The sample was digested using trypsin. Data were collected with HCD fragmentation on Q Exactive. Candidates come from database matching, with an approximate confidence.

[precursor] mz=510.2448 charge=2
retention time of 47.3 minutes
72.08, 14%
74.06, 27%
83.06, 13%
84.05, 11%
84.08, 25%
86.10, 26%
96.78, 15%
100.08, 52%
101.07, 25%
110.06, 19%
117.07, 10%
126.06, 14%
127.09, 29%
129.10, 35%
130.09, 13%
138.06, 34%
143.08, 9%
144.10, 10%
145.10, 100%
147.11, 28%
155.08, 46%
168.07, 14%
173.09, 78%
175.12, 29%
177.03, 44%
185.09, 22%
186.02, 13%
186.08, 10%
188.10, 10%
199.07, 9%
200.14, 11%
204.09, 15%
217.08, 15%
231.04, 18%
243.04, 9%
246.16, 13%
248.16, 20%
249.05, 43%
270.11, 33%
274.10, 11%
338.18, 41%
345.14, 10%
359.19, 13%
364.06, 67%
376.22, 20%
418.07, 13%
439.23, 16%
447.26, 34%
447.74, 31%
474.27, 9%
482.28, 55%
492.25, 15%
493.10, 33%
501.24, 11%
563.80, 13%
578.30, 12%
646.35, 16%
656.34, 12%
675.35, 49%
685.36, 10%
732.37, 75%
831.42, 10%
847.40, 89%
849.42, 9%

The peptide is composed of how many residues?
It has 10 residues.

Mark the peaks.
{"74.06": "imm(T)", "84.05": "imm(Q-NH3)", "84.08": "imm(K-NH3)", "101.07": "imm(Q)", "129.10": "y(1)-H2O", "130.09": "y(1)-NH3", "145.10": "a(2)", "147.11": "y(1)", "155.08": "b(2)-H2O", "173.09": "b(2)", "199.07": "int. TD-H2O", "217.08": "int. TD", "248.16": "y(2)", "270.11": "b(3)-H2O", "274.10": "int. TDG", "338.18": "y(6)^2+", "345.14": "b(4)", "359.19": "y(3)-NH3", "376.22": "y(3)", "447.26": "y(4)", "501.24": "prec-H2O^2+", "578.30": "y(5)", "675.35": "y(6)", "732.37": "y(7)", "847.40": "y(8)"}

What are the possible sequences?
ATDGPMAQTK
Confidence in the match: 0.99